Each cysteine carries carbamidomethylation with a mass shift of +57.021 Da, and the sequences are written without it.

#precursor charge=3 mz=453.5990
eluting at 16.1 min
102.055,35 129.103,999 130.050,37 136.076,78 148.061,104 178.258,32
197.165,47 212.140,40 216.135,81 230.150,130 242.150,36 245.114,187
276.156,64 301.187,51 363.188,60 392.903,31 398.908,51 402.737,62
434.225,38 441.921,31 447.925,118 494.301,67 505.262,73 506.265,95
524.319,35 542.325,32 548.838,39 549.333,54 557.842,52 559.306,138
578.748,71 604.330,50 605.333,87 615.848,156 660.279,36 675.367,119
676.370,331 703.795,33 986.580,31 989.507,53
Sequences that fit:
- KLKMLRKESPE | confident
Mods: none; Elemental formula: C59H107N17O17S; Monoisotopic mass: 1357.7752 Da; Bond coverage: 5 of 10; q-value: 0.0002; Protein match: Something about silencing protein 10 (UTP3, Q9NQZ2); Protein's organism: Homo sapiens; Stretches of unproven order: M4-S9
Fragment annotation:
- imm. E, 102.06
- y1-H2O, 130.05
- y1, 148.06
- y2, 245.11
- parent-NH3+++, 447.93
- b9-H2O++, 548.84
- b9-NH3++, 549.33
- b9++, 557.84
- y9++, 559.31
- y10++, 615.85
- y8, 989.51

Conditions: The origin of the sample is Homo sapiens. Experimental condition: material: cell lysate affinity pull-down; extract: anti-HA pull-down. Proteins were cut into peptides with Glu-C. Acquisition details: instrument Orbitrap Fusion Lumos, fragmentation HCD.